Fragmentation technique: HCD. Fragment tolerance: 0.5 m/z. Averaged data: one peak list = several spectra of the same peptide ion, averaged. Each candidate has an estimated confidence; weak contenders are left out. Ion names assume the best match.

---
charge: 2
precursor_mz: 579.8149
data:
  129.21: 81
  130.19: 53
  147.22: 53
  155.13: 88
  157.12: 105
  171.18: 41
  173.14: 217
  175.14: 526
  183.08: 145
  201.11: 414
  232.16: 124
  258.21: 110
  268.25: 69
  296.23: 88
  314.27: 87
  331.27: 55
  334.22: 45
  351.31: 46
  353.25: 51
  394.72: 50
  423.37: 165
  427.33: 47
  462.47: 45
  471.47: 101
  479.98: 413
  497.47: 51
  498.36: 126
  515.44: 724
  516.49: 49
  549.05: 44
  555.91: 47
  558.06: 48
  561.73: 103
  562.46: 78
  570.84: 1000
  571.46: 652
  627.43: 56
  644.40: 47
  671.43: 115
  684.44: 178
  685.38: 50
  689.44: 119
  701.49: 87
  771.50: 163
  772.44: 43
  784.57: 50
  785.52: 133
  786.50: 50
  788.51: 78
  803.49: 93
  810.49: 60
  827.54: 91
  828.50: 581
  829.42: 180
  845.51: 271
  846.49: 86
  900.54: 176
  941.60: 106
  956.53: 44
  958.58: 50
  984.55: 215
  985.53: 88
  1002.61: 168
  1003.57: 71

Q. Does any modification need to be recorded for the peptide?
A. No, none to report.

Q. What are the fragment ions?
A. 175.14 (y_1); 331.27 (y_2); 701.49 (y_6); 351.31 (y_6^2); 788.51 (y_7); 394.72 (y_7^2); 845.51 (y_8); 423.37 (y_8^2); 958.58 (y_9); 479.98 (y_9^2); 201.11 (b_2); 828.50 (b_9); 984.55 (b_10); 157.12 (y_1-18); 427.33 (y_3-17); 498.36 (y_4-17); 627.43 (y_5-17); 684.44 (y_6-17); 771.50 (y_7-17); 827.54 (y_8-18); 941.60 (y_9-17); 183.08 (b_2-18); 296.23 (b_3-18); 353.25 (b_4-18); 810.49 (b_9-18); 173.14 (a_2); 956.53 (a_10); 314.27 (b_3 or y_2-17); 515.44 (y_4 or y_10^2); 570.84 (precursor-18^2); 685.38 (y_6-17 iso1); 772.44 (y_7-17 iso1); 829.42 (b_9 iso1); 846.49 (y_8 iso1); 985.53 (b_10 iso1)

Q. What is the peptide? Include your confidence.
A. EAIGSGEALRR
Match confidence: 0.99

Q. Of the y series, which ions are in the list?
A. y1, y2, y6, y7, y8 and y9.

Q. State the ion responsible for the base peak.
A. The identity of the m/z 570.84 peak is precursor-18^2: the whole peptide after loss of water.